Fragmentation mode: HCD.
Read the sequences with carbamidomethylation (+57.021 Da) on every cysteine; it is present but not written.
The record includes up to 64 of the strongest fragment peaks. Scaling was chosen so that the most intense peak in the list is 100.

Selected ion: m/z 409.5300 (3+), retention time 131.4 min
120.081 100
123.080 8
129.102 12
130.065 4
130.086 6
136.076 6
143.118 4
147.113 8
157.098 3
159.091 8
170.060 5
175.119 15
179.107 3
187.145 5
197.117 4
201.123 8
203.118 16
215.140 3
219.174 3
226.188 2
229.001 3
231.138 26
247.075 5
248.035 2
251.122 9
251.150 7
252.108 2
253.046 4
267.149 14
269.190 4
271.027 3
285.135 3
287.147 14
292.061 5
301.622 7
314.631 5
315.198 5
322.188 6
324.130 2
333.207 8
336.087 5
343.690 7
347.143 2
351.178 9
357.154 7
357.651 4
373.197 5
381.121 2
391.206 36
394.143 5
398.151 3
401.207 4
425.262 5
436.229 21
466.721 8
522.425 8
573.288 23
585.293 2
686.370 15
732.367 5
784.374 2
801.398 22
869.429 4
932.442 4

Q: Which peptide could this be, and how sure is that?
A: FFMDLHNFR
Assignment confidence: firm
Lower-ranked matches: none

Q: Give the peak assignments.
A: 120.081 Imm-F, 175.119 y1, 247.075 internal MD, 251.150 internal LH, 252.108 internal HN, 267.149 a2, 287.147 y4^2, 322.188 y2, 343.690 y5^2, 394.143 internal FMD, 401.207 y6^2, 436.229 y3, 466.721 y7^2, 573.288 y4, 686.370 y5, 784.374 y6-NH3, 801.398 y6, 932.442 y7

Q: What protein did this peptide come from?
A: Protein diaphanous homolog 1 (DIAPH1, O60610), residues 1134 to 1142.